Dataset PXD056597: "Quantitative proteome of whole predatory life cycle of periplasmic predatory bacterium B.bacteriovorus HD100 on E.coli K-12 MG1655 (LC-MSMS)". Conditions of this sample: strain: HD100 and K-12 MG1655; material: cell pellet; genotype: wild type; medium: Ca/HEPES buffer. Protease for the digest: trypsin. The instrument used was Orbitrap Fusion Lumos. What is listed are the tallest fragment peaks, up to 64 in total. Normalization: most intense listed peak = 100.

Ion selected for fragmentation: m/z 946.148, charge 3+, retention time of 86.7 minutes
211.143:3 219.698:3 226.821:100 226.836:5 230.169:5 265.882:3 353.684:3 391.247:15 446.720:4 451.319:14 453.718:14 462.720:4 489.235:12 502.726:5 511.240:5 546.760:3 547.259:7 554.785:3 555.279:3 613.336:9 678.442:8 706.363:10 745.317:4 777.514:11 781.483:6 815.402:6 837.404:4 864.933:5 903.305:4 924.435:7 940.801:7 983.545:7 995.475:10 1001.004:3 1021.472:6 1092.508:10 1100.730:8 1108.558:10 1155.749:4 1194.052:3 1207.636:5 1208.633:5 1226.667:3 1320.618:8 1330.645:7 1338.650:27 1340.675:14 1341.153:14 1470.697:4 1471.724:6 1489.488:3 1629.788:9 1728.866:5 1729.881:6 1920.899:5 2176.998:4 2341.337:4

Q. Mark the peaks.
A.
m/z 451.319: y1 +K[TMTpro]
m/z 781.483: y4 +SSR
m/z 391.247: y4 2+
m/z 983.545: y6 +SD
m/z 613.336: y8 2+ +EI
m/z 1340.675: y9 +D
m/z 1471.724: y10 +M
m/z 1629.788: y12 +SA
m/z 815.402: y12 2+
m/z 1728.866: y13 +V
m/z 864.933: y13 2+
m/z 706.363: b4
m/z 837.404: b5 +M
m/z 924.435: b6 +S
m/z 995.475: b7 +A
m/z 1108.558: b8 +L
m/z 1207.636: b9 +V
m/z 1208.633: y8-NH3
m/z 1729.881: y13 13C

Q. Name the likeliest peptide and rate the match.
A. [TMTpro]-GNTEMSALVSAMDEISDSSRK[TMTpro]
Match confidence: almost certain, 99%
Lower-ranked matches: -

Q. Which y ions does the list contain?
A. y1, y4, y6, y8, y9, y10, y12 and y13.